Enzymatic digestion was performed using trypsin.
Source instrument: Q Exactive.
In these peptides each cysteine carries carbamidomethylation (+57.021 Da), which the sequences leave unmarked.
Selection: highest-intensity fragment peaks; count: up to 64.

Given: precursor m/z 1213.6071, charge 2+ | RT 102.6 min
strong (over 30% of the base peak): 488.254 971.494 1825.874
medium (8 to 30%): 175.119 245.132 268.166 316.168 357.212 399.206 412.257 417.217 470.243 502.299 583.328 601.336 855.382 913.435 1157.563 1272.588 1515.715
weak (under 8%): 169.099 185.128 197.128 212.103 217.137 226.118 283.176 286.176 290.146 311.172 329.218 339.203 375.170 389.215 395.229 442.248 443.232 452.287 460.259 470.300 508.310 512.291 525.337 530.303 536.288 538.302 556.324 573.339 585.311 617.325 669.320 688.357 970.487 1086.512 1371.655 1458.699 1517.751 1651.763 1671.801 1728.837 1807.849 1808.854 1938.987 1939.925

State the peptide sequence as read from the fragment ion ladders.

The precursor ion at m/z 1213.6071 carries charge 2+, so its neutral mass is 2425.200 Da.

Start at 19.018 (water plus a proton) and follow the y series from the C-terminus:
y1 175.119: +156.101 = R
y2 290.146: +115.027 = D
y3 389.215: +99.069 = V
y4 502.299: +113.084 = L/I
y5 617.325: +115.026 = D
y6 688.357: +71.032 = A
y8 971.494: +283.137 = a gap that could be P + W
y9 1086.512: +115.018 = D
y10 1157.563: +71.051 = A
y11 1272.588: +115.025 = D
y12 1371.655: +99.067 = V
y13 1458.699: +87.044 = S
y14 1515.715: +57.016 = G
y(n) 1671.801: +156.086 = a gap that could be R, or G + V
y(n) 1728.837: +57.036 = G
y(n) 1825.874: +97.037 = P
The gap from the last y ion to the whole peptide (MH+) is 600.33, which corresponds to a gap of unknown composition

With a proton (1.007) as the starting point, the b ladder from the N-terminus reads:
b2 245.132: +244.125 = a gap that could be F + P, or L/I + M
b3 316.168: +71.036 = A
b4 417.217: +101.049 = T
b5 488.254: +71.037 = A
b6 601.336: +113.082 = L/I

That gives [244.125 Da]ATALPG[156.086 Da]GSVDAD[283.137 Da]ADLVDR; these steps do not settle the rest. Each L may be isoleucine.

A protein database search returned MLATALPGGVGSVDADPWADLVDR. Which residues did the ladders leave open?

The gap of 244.125 is ML, calculated 244.125.
The gap of 156.086 is GV, calculated 156.090.
The gap of 283.137 is PW, calculated 283.132.
Calculated mass 2425.195 Da; observed 2425.200 Da.

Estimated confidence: very strong
Fragment assignments:
175.119,y1
185.128,internal LA
212.103,internal PGG
217.137,a2
245.132,b2
268.166,internal LPG
286.176,internal LAT
290.146,y2
311.172,internal PGGV
316.168,b3
339.203,internal ALPG
357.212,internal LATA
389.215,y3
399.206,b4-H2O
417.217,b4
460.259,a5
470.243,b5-H2O
488.254,b5
502.299,y4
583.328,b6-H2O
601.336,b6
617.325,y5
688.357,y6
913.435,y18(2+)
971.494,y8
1086.512,y9
1157.563,y10
1272.588,y11
1371.655,y12
1458.699,y13
1515.715,y14
1671.801,y16
1728.837,y17
1807.849,y18-H2O
1808.854,y18-NH3
1825.874,y18